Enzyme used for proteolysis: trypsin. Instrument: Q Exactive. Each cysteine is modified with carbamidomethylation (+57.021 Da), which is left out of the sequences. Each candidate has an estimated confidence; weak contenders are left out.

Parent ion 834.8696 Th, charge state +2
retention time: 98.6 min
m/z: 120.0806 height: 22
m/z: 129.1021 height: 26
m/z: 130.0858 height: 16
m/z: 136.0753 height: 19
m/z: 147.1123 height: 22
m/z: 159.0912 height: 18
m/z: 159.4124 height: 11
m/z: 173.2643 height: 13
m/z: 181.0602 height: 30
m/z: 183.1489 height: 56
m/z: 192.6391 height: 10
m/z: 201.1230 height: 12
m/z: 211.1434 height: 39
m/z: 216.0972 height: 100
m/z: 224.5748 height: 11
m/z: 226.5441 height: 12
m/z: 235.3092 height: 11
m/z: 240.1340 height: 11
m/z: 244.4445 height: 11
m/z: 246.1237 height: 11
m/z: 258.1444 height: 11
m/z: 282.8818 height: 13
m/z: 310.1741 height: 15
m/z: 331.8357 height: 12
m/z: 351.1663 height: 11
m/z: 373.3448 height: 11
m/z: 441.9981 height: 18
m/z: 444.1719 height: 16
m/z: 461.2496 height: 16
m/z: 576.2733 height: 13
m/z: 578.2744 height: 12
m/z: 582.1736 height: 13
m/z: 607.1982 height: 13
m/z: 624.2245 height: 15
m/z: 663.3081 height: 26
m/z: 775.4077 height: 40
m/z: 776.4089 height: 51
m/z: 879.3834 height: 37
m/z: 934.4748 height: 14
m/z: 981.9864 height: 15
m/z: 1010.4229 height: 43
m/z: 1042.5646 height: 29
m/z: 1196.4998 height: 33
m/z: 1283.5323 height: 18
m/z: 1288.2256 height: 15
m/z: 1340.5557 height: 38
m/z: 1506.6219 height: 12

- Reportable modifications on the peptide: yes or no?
  No reportable modification.

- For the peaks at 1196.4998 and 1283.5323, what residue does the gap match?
  For a gap of 87.0325, the match is serine (S), with residue mass 87.0320.

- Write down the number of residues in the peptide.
  A total of 14 residues.

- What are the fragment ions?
  129.1021 → y1-H2O
130.0858 → y1-NH3
147.1123 → y1
159.0912 → imm(W)
216.0972 → b2
258.1444 → y2-NH3
461.2496 → y3
576.2733 → y4
663.3081 → y5
879.3834 → y7
1010.4229 → y8
1196.4998 → y9
1283.5323 → y10
1340.5557 → y11

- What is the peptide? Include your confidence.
  SQLGSWMSESDWQK (prob. 0.99)

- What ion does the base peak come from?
  m/z 216.0972 corresponds to b2, i.e. the first 2 residues (SQ), charge 1+.

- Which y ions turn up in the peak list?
  y1, y3, y4, y5, y7, y8, y9, y10 and y11.

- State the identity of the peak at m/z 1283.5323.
  That peak, m/z 1283.5323, is y10: the last 10 residues (SWMSESDWQK), charge 1+.